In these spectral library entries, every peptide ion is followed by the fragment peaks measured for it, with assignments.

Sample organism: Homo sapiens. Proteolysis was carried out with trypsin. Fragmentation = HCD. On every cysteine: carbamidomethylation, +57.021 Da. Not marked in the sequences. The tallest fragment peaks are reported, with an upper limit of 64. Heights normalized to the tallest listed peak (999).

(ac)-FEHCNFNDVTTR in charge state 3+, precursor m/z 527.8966
110.071 (250)(imm(H)) 112.087 (126)(imm(R-NH3)) 115.086 (59) 116.070 (65)
120.081 (715)(imm(F)) 129.102 (216) 130.086 (122) 133.043 (62)(imm(C(cam)))
136.076 (131) 143.118 (85) 147.113 (192) 155.081 (69)
158.092 (163)(y_1-NH3) 162.091 (425)(a_1) 175.119 (707)(y_1) 187.108 (75)
196.071 (62) 199.180 (103) 203.102 (65)(int. TT) 227.175 (127)
255.145 (171) 259.140 (109)(y_2-NH3) 267.108 (94)(int. EH) 273.123 (69)
276.166 (163)(y_2) 288.203 (139) 294.615 (70) 301.118 (86)(b_2-H2O)
333.189 (117) 343.123 (69) 351.637 (73) 360.187 (90)(y_3-NH3)
365.634 (81)(b_5++) 377.214 (999)(y_3) 416.657 (137) 425.171 (63)
438.177 (82)(b_3-H2O) 440.236 (141) 456.187 (172)(b_3) 476.282 (514)(y_4)
516.813 (83) 520.954 (68) 521.289 (89) 547.299 (95)
591.308 (407)(y_5) 597.809 (123) 616.217 (111)(b_4) 621.333 (160)
623.842 (140) 639.252 (64) 640.353 (311) 654.350 (102)
659.360 (83) 688.324 (146)(y_6-NH3) 688.879 (69) 689.378 (71)
702.876 (88) 705.352 (291)(y_6) 711.883 (152) 712.251 (87)(b_5-H2O)
713.429 (62) 716.319 (60) 730.261 (231)(b_5) 877.326 (100)(b_6)
Match probability: 99%